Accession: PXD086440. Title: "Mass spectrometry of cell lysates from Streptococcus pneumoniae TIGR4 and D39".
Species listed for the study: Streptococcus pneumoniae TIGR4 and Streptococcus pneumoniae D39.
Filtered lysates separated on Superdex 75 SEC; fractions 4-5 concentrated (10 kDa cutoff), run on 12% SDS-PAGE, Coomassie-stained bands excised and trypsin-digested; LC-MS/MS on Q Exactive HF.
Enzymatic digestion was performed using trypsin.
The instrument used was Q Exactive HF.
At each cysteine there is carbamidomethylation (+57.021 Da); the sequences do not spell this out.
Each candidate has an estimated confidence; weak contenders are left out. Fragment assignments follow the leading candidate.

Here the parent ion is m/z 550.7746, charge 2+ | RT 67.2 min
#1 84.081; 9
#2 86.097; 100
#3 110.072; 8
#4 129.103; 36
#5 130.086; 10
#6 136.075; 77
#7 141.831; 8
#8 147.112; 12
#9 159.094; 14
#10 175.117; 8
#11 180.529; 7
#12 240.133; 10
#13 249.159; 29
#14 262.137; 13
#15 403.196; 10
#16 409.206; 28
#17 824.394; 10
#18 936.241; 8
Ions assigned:
ion	m/z
K-NH3 immonium	84.081
L/I immonium	86.097
y1-H2O	129.103
y1-NH3	130.086
Y immonium	136.075
y1	147.112
W immonium	159.094
a2	249.159
y2	262.137
y3	409.206
y7	824.394
Interpretation: IYGTAWFDK
Estimated confidence: 98%
Also possible: n/a
Chemical formula: C54H73N11O14; Theoretical neutral mass: 1099.5338 Da; Precursor error: +0.7 ppm; Explained intensity: 85%; Bond coverage: 4 of 8; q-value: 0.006; Taxon: Streptococcus pneumoniae; Order not fixed by the main ion series: I1-Y2, G3-W6